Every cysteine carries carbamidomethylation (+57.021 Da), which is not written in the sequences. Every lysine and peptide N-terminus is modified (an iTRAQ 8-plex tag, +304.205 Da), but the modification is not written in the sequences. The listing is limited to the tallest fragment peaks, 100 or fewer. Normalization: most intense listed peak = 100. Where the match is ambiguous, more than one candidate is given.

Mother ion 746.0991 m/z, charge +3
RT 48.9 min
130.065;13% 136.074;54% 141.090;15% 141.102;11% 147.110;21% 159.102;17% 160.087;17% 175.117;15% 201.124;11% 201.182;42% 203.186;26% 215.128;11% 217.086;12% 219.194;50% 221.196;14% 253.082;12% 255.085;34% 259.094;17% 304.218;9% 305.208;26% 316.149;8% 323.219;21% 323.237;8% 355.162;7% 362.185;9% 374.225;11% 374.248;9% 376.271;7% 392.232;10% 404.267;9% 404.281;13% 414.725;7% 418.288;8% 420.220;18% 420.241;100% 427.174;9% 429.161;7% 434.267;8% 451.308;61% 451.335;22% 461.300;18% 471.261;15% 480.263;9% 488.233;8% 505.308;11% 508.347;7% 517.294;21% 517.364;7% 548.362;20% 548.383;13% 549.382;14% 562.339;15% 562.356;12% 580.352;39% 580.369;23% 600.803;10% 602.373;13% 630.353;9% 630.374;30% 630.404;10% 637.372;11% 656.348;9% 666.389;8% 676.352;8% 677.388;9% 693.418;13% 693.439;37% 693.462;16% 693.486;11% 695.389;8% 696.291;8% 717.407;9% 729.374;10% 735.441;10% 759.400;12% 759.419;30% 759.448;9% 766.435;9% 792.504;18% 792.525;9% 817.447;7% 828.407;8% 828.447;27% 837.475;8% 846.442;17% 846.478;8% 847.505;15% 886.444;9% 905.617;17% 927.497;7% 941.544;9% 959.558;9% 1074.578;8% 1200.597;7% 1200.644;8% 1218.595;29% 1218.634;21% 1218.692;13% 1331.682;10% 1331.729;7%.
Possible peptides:
1. DPLESIDSGLLVIEK, 0.99
Mods: only the fixed ones
Precursor mass error: -3.1 ppm
Explained intensity: 24%
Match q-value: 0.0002
Protein: Mg-protoporphyrin IX chelatase (Ahy_A03g011472, A0A445DQT9)
Stretches of unproven order: I6-D7, S8-G9, E14-K15
Ion assignments:
  316.15 int. SID
  420.24 b1
  517.29 b2
  562.36 y2-H2O
  580.37 y2
  602.37 a3
  630.37 b3
  693.44 y3
  759.42 b4
  792.50 y4
  828.45 b5-H2O
  846.44 b5
  1074.58 b7
  1200.60 b9-H2O
  1218.63 b9
  1331.68 b10

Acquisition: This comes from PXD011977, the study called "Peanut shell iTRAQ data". Organism: Arachis hypogaea. Sample details: run type: fraction series; material: shell; extract: high-pH reversed-phase peptide fraction; itraq channels: mixed treatment conditions. The digest was prepared with trypsin. The measurements were made on TripleTOF 5600.